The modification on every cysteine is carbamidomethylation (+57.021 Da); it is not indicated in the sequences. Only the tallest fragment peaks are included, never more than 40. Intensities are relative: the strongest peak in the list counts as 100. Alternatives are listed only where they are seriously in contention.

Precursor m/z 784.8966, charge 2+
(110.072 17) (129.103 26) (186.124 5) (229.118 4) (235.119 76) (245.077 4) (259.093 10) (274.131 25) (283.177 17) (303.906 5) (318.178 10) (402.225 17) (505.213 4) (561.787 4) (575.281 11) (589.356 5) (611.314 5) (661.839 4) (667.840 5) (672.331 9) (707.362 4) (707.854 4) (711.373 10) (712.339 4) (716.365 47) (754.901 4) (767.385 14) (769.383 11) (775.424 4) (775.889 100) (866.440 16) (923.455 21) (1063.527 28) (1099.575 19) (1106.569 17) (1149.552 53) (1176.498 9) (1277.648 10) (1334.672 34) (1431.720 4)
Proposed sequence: HPGKPEGPPPQEGNK
Confidence: 0.99
Matched intensity: 78%; Protein match: Basic salivary proline-rich protein 4 (PRB4, P10163); Species: Homo sapiens; Precursor neutral mass: 1567.779 Da; Residues the ladder does not order: P5-E6, G13-K15
Peak annotations:
mz,ion
110.072,Imm-H
129.103,y1-H2O
186.124,internal GK
235.119,b2
274.131,b3-H2O
283.177,internal PGK
318.178,y3
402.225,b4-H2O
561.787,b11++
575.281,y5
667.840,y13++
672.331,y6
707.362,y14-H2O++
707.854,y14-NH3++
716.365,y14++
769.383,y7
775.889,p-H2O++
866.440,y8
923.455,y9
1149.552,y11
1277.648,y12
1334.672,y13
1431.720,y14

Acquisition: Sample: Homo sapiens. The study compares the metaproteome (human and bacterial proteins) of chewing-stimulated saliva from patients with periodontitis, patients with dental caries and orally healthy individuals, with 10 subjects per group. Each saliva sample was analysed once by shotgun proteomics. Sample details: material: stimulated saliva; extract: LysC and trypsin digest; method: nano-LC C18 reversed phase, Q Exactive HF, top12 DDA HCD. Peptide fragmentation: HCD.